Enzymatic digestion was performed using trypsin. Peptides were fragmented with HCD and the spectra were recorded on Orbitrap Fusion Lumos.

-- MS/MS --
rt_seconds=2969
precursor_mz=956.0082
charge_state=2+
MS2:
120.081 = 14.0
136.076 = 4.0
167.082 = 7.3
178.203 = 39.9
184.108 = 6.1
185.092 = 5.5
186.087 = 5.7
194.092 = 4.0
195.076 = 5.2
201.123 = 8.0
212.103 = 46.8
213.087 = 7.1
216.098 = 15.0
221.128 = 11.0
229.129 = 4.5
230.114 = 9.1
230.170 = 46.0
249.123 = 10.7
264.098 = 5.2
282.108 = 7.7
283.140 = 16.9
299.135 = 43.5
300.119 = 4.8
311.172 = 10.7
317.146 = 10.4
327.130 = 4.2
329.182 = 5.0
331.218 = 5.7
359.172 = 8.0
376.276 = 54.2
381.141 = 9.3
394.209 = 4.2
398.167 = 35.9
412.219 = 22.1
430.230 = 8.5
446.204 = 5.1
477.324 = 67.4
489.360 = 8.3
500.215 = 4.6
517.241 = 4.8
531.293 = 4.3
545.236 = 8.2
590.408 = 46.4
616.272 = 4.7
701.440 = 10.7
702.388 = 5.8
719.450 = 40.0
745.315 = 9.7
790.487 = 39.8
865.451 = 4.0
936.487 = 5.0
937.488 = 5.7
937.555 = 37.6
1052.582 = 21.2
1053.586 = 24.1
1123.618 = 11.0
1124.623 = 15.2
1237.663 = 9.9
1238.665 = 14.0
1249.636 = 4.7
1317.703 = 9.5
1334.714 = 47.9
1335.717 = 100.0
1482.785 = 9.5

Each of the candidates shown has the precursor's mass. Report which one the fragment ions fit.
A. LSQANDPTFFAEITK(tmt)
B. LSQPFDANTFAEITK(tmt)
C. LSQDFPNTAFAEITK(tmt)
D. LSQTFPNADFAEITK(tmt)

LSQTFPNADFAEITK(tmt) (D).

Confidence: very strong
Fragment assignments:
| m/z | ion |
|---|---|
| 120.081 | immonium F |
| 184.108 | int(PN-CO) |
| 186.087 | int(NA) |
| 201.123 | b2 |
| 212.103 | int(PN) |
| 216.098 | int(SQ) |
| 221.128 | int(TF-CO) |
| 230.114 | int(QT) |
| 230.170 | whole tag |
| 249.123 | int(TF) |
| 283.140 | int(PNA) |
| 299.135 | int(SQT-H2O) |
| 311.172 | b3-H2O |
| 317.146 | int(SQT) |
| 329.182 | b3 |
| 359.172 | int(FPN) |
| 376.276 | y1 |
| 398.167 | int(PNAD) |
| 412.219 | b4-H2O |
| 430.230 | b4 |
| 477.324 | y2 |
| 545.236 | int(PNADF) |
| 590.408 | y3 |
| 616.272 | int(PNADFA) |
| 701.440 | y4-H2O |
| 719.450 | y4 |
| 790.487 | y5 |
| 937.555 | y6 |
| 1052.582 | y7 |
| 1053.586 | y7 iso1 |
| 1123.618 | y8 |
| 1124.623 | y8 iso1 |
| 1237.663 | y9 |
| 1238.665 | y9 iso1 |
| 1334.714 | y10 |